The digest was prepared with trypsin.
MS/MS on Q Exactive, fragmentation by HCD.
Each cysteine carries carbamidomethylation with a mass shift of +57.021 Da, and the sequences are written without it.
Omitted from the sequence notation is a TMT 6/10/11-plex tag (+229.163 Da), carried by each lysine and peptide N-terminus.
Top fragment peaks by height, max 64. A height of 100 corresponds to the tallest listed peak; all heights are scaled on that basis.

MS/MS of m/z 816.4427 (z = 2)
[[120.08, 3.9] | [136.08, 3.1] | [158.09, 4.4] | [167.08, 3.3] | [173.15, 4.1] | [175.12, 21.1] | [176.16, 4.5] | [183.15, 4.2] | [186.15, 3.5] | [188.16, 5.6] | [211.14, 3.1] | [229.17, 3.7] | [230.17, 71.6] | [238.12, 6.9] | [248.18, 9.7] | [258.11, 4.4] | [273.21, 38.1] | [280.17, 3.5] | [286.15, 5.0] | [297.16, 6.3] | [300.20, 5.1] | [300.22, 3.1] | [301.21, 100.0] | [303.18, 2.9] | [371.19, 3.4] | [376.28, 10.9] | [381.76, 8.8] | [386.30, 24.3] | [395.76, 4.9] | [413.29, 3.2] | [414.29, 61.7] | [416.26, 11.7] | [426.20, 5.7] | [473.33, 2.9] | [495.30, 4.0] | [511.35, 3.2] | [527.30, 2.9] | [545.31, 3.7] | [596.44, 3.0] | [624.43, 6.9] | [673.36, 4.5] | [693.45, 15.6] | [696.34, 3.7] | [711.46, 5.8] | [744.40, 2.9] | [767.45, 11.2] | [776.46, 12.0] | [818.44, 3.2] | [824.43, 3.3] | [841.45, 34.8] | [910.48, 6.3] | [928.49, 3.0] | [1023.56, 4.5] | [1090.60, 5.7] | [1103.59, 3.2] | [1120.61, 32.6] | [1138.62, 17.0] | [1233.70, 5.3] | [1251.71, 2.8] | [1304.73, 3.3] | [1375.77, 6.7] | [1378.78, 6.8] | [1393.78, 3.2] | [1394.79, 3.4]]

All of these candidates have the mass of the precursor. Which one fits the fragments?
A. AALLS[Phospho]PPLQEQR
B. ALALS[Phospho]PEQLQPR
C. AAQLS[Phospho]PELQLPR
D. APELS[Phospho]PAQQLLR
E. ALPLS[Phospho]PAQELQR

The answer is E.

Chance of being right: 99%
Fragment assignments: y1-NH3 158.09; y1 175.12; internal-LP-CO 183.15; internal-LP 211.14; intact tag 230.17; internal-QE 258.11; a1 273.21; y2-NH3 286.15; internal-PAQ 297.16; b1 301.21; y2 303.18; internal-QEL 371.19; a2 386.30; b2 414.29; y3 416.26; internal-PAQE 426.20; b3 511.35; y4-H2O 527.30; y4 545.31; a4 596.44; b4 624.43; y5 673.36; b5-H3PO4 693.45; y6 744.40; p-H3PO4^2+ 767.45; y7-NH3 824.43; y7 841.45; y8-H3PO4 910.48; y9-H3PO4 1023.56; y10-H3PO4 1120.61; y11-H3PO4 1233.70